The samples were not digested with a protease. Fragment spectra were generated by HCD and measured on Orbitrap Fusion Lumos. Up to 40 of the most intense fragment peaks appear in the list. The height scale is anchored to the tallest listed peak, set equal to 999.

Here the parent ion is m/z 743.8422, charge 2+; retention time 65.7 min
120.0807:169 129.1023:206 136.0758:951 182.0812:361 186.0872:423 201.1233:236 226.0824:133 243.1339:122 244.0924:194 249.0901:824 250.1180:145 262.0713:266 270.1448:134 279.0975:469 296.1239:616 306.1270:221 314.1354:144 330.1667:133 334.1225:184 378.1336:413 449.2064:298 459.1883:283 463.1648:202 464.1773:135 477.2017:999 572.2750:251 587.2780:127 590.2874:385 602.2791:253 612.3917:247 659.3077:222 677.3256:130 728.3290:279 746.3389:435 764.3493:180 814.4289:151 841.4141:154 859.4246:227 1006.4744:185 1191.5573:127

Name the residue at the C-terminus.
Tyrosine (Y).

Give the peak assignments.
m/z 136.0758: Y immonium
m/z 182.0812: y1
m/z 186.0872: int. NA
m/z 201.1233: int. IS
m/z 226.0824: int. EN-H2O
m/z 243.1339: int. LE
m/z 244.0924: int. EN
m/z 249.0901: b2
m/z 279.0975: y2-NH3
m/z 296.1239: y2
m/z 314.1354: b3-CH4SO
m/z 330.1667: int. TEV
m/z 378.1336: b3
m/z 449.2064: a4
m/z 459.1883: b4-H2O
m/z 464.1773: y4-NH3
m/z 477.2017: b4
m/z 572.2750: b5-H2O
m/z 590.2874: b5
m/z 659.3077: b6-H2O
m/z 746.3389: b7-H2O
m/z 764.3493: b7
m/z 859.4246: b8-H2O
m/z 1006.4744: b9
m/z 1191.5573: b11

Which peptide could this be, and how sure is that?
M[Oxidation]TEVISSLENANY (prob. 99%)

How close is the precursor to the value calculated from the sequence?
Taking 743.8401 as the calculated m/z, the error equals +2.8 ppm.

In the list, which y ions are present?
y1 and y2.

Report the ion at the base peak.
m/z 477.2017 is assigned as b4, that is, the first 4 residues (MTEV), charge 1+.

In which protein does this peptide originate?
Complement C2 (C2, P06681), residues 316 to 328.